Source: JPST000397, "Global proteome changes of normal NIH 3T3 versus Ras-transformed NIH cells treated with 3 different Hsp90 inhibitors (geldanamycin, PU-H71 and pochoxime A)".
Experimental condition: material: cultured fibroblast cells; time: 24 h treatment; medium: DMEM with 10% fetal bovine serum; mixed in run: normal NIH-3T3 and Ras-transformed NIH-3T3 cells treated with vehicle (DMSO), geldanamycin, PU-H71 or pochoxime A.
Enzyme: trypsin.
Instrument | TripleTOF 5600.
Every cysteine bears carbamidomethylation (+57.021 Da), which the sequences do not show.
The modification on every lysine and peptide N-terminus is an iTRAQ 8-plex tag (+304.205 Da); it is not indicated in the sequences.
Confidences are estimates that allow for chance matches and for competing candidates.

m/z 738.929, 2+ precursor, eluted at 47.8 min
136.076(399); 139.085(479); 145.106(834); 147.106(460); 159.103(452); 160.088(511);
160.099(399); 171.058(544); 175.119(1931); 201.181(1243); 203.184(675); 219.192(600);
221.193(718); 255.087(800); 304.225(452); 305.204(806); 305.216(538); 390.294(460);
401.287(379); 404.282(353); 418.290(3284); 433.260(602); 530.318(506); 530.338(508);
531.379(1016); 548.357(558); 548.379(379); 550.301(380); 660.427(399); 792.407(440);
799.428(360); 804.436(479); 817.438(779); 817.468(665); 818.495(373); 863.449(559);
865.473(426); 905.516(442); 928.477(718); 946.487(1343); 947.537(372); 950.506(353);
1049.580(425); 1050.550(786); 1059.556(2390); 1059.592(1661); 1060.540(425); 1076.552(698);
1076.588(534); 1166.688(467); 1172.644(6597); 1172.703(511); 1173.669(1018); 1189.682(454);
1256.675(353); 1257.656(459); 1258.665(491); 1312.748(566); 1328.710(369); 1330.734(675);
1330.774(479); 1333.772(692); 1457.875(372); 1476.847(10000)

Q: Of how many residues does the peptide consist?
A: 10 residues in total.

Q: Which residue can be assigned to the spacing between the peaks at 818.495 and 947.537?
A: Between the peaks lies a gap of 129.042, matching glutamate (E), for which the residue mass is 129.043.

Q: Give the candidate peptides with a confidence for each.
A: LIESAEELIR
Probability: 0.99

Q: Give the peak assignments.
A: 175.119 = y1, 305.216 = intact tag, 401.287 = y3, 418.290 = b1, 530.338 = y4, 531.379 = b2, 660.427 = b3, 799.428 = y7-H2O, 817.438 = y7, 818.495 = b5, 928.477 = y8-H2O, 946.487 = y8, 947.537 = b6, 1059.556 = y9, 1076.588 = b7, 1189.682 = b8

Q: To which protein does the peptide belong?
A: DnaJ homolog subfamily C member 3 (Dnajc3, Q91YW3), residues 271 to 280.

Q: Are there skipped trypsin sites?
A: There are none.

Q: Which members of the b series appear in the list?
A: b1, b2, b3, b5, b6, b7 and b8.